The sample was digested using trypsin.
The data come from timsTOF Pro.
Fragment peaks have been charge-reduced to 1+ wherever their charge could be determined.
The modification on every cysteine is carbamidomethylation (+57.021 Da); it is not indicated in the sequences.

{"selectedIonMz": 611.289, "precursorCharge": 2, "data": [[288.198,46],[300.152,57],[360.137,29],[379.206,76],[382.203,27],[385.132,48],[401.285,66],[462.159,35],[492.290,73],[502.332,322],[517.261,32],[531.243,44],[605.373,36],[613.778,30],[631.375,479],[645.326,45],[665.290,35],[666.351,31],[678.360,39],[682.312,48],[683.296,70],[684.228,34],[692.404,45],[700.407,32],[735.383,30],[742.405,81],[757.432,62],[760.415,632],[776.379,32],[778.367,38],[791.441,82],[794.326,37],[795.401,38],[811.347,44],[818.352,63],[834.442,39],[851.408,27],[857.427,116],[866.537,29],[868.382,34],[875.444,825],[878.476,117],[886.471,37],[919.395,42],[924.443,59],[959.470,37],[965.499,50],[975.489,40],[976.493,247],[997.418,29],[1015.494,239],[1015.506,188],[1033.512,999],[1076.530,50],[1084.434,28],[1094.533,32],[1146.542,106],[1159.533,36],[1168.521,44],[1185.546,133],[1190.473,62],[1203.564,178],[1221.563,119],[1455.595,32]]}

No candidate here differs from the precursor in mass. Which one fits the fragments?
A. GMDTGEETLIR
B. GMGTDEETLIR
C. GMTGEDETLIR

Choice B (GMGTDEETLIR).

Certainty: 0.99
Peak assignments: y_9 1033.512 | y_7 875.444 | y_6 760.415 | y_5 631.375 | y_4 502.332 | y_8 976.493 | y_9-H2O 1015.506 | y_7-H2O 857.427 | y_10-H2O 1146.542 | y_6-H2O 742.405 | y_3 401.285 | y_2 288.198 | y_8-NH3 959.470 | b_5 462.159 | y_9^2+ 517.261 | internal EET 360.137